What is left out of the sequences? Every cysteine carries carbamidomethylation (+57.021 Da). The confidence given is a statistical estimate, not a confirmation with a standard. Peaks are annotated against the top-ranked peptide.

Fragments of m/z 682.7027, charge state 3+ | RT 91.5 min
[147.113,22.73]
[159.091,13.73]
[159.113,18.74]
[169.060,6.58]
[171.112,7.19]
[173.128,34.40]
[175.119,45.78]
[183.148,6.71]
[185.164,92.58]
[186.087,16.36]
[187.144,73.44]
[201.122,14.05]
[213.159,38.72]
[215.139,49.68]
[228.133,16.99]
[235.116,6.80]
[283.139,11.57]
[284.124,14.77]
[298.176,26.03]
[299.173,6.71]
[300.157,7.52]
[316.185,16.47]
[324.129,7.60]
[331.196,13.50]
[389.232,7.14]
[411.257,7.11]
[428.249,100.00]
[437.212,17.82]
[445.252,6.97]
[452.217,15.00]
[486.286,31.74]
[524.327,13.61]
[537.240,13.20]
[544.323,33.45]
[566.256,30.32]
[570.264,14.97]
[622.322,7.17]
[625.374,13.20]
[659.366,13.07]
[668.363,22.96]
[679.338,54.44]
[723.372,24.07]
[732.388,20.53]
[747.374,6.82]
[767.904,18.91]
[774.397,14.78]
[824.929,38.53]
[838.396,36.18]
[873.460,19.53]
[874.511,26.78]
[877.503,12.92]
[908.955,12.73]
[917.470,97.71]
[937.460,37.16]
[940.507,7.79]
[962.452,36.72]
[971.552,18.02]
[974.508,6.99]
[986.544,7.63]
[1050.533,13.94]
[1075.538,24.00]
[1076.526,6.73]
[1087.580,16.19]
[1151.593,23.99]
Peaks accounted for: 147.113 is y(1) | 331.196 is y(3) | 428.249 is y(4) | 389.232 is y(7)^2 | 874.511 is y(8) | 971.552 is y(9) | 486.286 is y(9)^2 | 300.157 is b(3) | 437.212 is b(4) | 566.256 is b(5) | 679.338 is b(6) | 962.452 is b(9) | 1075.538 is b(10) | 215.139 is a(2) | 284.124 is PAD internal | 324.129 is EGH internal | 445.252 is LPPH internal | 544.323 is PPHLV internal
Possible sequences:
* LEGHELPADLPPHLVPPSK: almost certain, 99%
Mods: none
Formula: C94H148N24O27
Source protein: EH domain-containing protein 1 (EHD1, Q9H4M9)
Protein positions: 512-530
Neutral mass: 2045.086 Da
Residues the ladder does not order: L1-G3, P7-D9, H13-V15, P17-S18

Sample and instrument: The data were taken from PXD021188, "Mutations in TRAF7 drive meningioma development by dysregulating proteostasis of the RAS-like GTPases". The sample was taken from Homo sapiens. The study asks how loss of the E3 ubiquitin ligase TRAF7, mutated in meningioma, rewires the proteome of primary meningeal cells. These shotgun proteome runs likely compare TRAF7 knockdown (shTRAF7) with GFP control knockdown (shGFP), in triplicate. Sample conditions: material: primary meningeal cells; extract: tryptic digest, total proteome. Cleaved with trypsin. Tandem mass spectra were obtained on Q Exactive HF.